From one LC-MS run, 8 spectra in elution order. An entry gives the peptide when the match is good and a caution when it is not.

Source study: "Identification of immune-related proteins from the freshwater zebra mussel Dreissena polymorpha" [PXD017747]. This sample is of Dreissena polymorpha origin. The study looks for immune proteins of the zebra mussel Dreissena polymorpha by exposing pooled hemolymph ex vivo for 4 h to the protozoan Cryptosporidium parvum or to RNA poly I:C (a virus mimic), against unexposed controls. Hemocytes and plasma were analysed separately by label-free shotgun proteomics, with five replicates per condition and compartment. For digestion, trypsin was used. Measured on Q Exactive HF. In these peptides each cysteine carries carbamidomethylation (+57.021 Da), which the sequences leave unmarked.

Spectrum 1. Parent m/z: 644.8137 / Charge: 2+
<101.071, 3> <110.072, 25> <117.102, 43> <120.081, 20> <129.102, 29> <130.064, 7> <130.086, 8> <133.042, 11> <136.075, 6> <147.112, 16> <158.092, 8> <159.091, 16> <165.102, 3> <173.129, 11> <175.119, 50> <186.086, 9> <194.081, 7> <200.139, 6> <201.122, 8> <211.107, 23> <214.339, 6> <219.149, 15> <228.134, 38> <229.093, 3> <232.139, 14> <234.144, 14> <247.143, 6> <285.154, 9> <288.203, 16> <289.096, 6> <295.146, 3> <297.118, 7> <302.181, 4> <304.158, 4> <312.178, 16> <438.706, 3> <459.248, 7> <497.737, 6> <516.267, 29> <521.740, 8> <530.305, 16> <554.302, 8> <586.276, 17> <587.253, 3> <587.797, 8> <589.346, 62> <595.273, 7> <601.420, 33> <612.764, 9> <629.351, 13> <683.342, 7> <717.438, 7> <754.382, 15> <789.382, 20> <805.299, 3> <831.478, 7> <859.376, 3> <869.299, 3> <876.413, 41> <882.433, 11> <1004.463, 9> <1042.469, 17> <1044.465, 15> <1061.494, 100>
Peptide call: VQGQSCLGFHR
Assignment confidence: 99%
Peak annotations:
175.12	y1
312.18	y2
459.25	y3
516.27	y4
629.35	y5
789.38	y6
876.41	y7
438.71	y7²⁺
1004.46	y8
1061.49	y9
228.13	b2
285.15	b3
158.09	y1-NH3
1044.47	y9-NH3
586.28	y10-H2O²⁺
211.11	b2-NH3
200.14	a2
186.09	QG internal
101.07	imm. Q
110.07	imm. H
120.08	imm. F
133.04	imm. C(cam)

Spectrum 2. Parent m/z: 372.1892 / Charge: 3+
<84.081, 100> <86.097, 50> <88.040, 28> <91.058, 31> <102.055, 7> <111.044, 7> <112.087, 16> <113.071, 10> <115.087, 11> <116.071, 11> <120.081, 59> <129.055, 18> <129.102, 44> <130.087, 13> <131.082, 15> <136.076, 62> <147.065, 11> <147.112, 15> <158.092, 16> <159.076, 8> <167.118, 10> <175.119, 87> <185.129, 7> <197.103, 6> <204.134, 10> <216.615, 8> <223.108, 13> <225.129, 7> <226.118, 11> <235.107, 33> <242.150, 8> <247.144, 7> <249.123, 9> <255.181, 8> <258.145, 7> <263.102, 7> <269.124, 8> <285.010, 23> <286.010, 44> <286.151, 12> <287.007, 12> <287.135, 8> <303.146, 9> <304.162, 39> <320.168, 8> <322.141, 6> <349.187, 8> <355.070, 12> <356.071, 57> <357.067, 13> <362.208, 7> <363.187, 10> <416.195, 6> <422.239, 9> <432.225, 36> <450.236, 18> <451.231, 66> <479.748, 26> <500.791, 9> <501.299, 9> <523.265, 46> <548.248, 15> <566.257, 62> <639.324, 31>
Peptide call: KYGTVDFER
Assignment confidence: 99%
Peak annotations:
175.12	y1
304.16	y2
451.23	y3
226.12	y3²⁺
566.26	y4
349.19	b3
450.24	b4
158.09	y1-NH3
286.15	y2-H2O
287.14	y2-NH3
548.25	y4-H2O
432.23	b4-H2O
216.62	b4-H2O²⁺
422.24	a4
258.15	GTV internal
322.14	YGT internal
84.08	imm. K-NH3
88.04	imm. D
102.06	imm. E
112.09	imm. R-NH3
120.08	imm. F
136.08	imm. Y

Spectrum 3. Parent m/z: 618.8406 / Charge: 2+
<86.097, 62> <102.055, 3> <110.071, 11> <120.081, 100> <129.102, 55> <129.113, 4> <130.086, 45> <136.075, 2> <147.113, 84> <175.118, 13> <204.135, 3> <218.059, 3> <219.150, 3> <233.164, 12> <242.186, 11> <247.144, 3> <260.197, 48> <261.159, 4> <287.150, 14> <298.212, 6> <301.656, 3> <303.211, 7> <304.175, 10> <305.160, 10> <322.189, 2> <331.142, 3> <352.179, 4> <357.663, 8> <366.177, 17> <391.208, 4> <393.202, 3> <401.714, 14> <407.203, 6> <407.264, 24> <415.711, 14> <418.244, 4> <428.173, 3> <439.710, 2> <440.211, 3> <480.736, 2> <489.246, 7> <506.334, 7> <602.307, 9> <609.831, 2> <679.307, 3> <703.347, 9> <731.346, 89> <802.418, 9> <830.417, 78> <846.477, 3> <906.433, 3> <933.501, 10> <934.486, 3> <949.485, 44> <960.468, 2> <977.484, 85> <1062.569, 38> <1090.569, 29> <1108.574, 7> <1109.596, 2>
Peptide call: FRSPNEVFLK
Assignment confidence: 99%
Peak annotations:
147.11	y1
260.20	y2
407.26	y3
506.33	y4
846.48	y7
933.50	y8
304.18	b2
391.21	b3
602.31	b5
301.66	b5²⁺
731.35	b6
366.18	b6²⁺
830.42	b7
415.71	b7²⁺
977.48	b8
489.25	b8²⁺
1090.57	b9
129.10	y1-H2O
130.09	y1-NH3
242.19	y2-H2O
287.15	b2-NH3
357.66	b6-NH3²⁺
480.74	b8-NH3²⁺
802.42	a7
949.49	a8
1062.57	a9
609.83	precursor-H2O²⁺
219.15	VF-CO internal
233.16	FL-CO internal
247.14	VF internal
261.16	FL internal
440.21	PNEV internal
86.10	imm. L/I
102.06	imm. E
120.08	imm. F
129.11	imm. R

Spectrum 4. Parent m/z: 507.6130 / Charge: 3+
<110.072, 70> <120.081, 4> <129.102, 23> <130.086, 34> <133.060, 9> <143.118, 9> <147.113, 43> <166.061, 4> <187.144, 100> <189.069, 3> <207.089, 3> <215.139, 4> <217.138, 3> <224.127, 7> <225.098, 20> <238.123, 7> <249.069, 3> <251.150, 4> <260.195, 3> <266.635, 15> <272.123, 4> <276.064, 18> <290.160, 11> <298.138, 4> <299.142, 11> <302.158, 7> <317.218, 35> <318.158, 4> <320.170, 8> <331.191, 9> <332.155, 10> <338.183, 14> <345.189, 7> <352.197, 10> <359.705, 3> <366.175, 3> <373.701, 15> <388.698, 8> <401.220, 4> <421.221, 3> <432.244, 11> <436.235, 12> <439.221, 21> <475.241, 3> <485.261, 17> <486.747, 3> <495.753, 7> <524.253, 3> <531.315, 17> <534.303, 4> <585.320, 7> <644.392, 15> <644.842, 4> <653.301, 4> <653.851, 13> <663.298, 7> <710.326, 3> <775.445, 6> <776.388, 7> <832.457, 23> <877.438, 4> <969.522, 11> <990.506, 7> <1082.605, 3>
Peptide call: TLHSIHGMIVDGLK
Assignment confidence: 99%
Peak annotations:
147.11	y1
260.20	y2
317.22	y3
432.24	y4
531.32	y5
644.39	y6
775.45	y7
832.46	y8
969.52	y9
485.26	y9²⁺
1082.61	y10
585.32	y11²⁺
653.85	y12²⁺
436.24	y12³⁺
215.14	b2
352.20	b3
345.19	b6²⁺
373.70	b7²⁺
877.44	b8
439.22	b8²⁺
990.51	b9
129.10	y1-H2O
130.09	y1-NH3
644.84	y12-H2O²⁺
421.22	b4-H2O
534.30	b5-H2O
187.14	a2
189.07	GM internal
207.09	HS-H2O internal
225.10	HS internal
251.15	LH internal
272.12	VDG internal
320.17	LHS-H2O internal
338.18	LHS internal
401.22	GMIV internal
475.24	HSIH internal
110.07	imm. H

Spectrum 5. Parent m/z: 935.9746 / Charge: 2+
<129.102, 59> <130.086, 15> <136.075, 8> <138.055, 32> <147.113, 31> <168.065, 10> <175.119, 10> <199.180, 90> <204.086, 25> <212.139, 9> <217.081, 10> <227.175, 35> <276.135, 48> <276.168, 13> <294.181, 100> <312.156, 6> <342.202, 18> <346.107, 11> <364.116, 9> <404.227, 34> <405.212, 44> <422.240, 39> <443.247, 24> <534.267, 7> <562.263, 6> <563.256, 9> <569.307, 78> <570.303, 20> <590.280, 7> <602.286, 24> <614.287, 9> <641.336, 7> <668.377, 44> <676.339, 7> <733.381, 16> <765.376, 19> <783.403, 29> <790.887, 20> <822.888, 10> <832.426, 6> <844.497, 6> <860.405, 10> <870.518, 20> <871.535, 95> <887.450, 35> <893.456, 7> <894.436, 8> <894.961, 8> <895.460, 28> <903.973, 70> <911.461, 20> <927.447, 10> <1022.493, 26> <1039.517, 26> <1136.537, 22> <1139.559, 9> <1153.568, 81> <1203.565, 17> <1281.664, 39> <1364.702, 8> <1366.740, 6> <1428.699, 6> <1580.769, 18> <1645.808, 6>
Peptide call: LIDTM[+15.9949]KNQQDVFQFK
Assignment confidence: 99%
Peak annotations:
147.11	y1
294.18	y2
422.24	y3
569.31	y4
668.38	y5
783.40	y6
911.46	y7
1039.52	y8
1153.57	y9
1281.66	y10
641.34	y10²⁺
1428.70	y11
765.38	y12²⁺
822.89	y13²⁺
227.18	b2
342.20	b3
443.25	b4
590.28	b5
832.43	b7
1203.57	b10
602.29	b10²⁺
129.10	y1-H2O
130.09	y1-NH3
276.17	y2-H2O
404.23	y3-H2O
405.21	y3-NH3
893.46	y7-H2O
894.44	y7-NH3
1022.49	y8-NH3
1136.54	y9-NH3
1364.70	y11-CH4SO
1580.77	y13-CH4SO
790.89	y13-CH4SO²⁺
199.18	a2
903.97	precursor-CH4SO²⁺
217.08	DT internal
276.14	M[+15.9949]K internal
346.11	DTM[+15.9949]-H2O internal
364.12	DTM[+15.9949] internal

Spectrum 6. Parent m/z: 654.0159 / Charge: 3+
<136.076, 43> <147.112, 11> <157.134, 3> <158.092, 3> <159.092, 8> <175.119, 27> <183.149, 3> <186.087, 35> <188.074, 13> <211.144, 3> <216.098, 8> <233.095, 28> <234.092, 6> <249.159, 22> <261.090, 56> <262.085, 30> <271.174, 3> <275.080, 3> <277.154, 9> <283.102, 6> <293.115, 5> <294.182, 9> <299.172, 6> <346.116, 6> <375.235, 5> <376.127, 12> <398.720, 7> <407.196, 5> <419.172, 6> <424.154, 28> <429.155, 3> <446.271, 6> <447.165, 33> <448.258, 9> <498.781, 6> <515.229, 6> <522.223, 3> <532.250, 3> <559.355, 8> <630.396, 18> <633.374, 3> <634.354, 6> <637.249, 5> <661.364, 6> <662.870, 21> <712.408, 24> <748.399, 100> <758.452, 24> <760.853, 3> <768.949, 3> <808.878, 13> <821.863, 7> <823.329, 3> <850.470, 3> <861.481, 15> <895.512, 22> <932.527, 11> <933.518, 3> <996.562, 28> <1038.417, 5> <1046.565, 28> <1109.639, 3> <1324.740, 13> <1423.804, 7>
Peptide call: MEYIVGGTITHQALATVR
Assignment confidence: 99%
Peak annotations:
175.12	y1
375.24	y3
446.27	y4
559.36	y5
630.40	y6
758.45	y7
895.51	y8
448.26	y8²⁺
996.56	y9
498.78	y9²⁺
1109.64	y10
634.35	y12²⁺
1324.74	y13
662.87	y13²⁺
1423.80	y14
712.41	y14²⁺
768.95	y15²⁺
850.47	y16²⁺
261.09	b2
424.15	b3
158.09	y1-NH3
271.17	y5-H2O²⁺
233.10	a2
216.10	GGT internal
249.16	YI-CO internal
277.15	YI internal
293.12	EY internal
136.08	imm. Y

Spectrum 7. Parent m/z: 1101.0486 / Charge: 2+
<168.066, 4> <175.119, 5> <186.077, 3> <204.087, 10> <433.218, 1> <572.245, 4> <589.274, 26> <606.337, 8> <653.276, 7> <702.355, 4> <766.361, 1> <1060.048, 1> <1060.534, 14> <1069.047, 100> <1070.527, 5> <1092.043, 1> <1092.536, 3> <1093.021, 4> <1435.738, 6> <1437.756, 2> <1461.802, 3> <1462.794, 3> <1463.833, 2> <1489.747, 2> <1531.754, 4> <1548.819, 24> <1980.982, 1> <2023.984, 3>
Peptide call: RM[+15.9949]AYDLPYQAQLEGVQFR
Assignment confidence: 60%
Peak annotations:
175.12	y1
606.34	y5
1435.74	y12
1548.82	y13
653.28	b5
766.36	b6
433.22	y3-NH3
1980.98	y17-CH4SO
589.27	b5-CH4SO
702.36	b6-CH4SO
1531.75	b13-CH4SO
1069.05	precursor-CH4SO²⁺
1092.04	precursor-H2O²⁺
1092.54	precursor-NH3²⁺

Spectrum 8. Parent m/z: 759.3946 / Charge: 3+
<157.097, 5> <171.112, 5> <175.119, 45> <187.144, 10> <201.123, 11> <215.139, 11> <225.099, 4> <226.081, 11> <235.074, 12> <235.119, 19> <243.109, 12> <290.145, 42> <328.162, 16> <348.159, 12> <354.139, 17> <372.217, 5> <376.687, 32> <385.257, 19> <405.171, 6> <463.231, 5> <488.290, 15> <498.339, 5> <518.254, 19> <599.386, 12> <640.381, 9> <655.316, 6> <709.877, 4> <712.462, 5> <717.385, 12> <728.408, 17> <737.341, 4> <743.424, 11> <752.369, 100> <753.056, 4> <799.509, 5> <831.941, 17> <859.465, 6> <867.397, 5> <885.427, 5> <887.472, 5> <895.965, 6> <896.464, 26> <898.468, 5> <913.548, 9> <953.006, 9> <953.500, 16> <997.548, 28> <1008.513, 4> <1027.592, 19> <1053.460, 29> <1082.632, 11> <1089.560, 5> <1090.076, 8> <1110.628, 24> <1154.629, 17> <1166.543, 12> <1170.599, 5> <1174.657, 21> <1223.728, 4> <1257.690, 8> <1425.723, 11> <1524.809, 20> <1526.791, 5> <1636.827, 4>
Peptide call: VGVDIRPPYILGEDPHLDDR
Assignment confidence: 99%
Peak annotations:
175.12	y1
290.15	y2
405.17	y3
518.25	y4
655.32	y5
328.16	y5²⁺
752.37	y6
376.69	y6²⁺
867.40	y7
1053.46	y9
1166.54	y10
953.50	y16²⁺
157.10	b2
640.38	b6
997.55	b9
1110.63	b10
1223.73	b11
1524.81	b14
1082.63	a10
171.11	LG internal
235.12	PH internal
463.23	DPHL internal